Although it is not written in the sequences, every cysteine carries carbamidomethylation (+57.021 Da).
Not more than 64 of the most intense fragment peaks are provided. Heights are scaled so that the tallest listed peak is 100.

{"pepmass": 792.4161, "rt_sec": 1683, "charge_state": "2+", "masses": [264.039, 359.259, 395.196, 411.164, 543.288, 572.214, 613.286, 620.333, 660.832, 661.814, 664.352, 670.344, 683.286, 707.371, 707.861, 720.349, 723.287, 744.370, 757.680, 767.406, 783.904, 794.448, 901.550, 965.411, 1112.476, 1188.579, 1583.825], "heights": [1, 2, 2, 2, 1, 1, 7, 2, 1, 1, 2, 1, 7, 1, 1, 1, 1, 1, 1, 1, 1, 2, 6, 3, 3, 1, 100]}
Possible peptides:
1. VASHCQPGQFIIVK | fairly high, 90%
PTMs: only the fixed ones; Matched intensity: 87%; Measured neutral mass: 1582.818 Da; Residues the ladder does not order: V1-A2, S3-H4, C5-Q6, P7-Q9, I12-K14
Peak assignments: 1583.825 precursor, 613.286 b11(2+), 683.286 b6, 901.550 y8, 965.411 b9, 1112.476 b10, 395.196 b4, 359.259 y3, 660.832 b12-H2O(2+), 783.904 precursor-NH3(2+), 707.371 y12(2+), 543.288 int. PGQFI

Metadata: Proteins were digested with trypsin.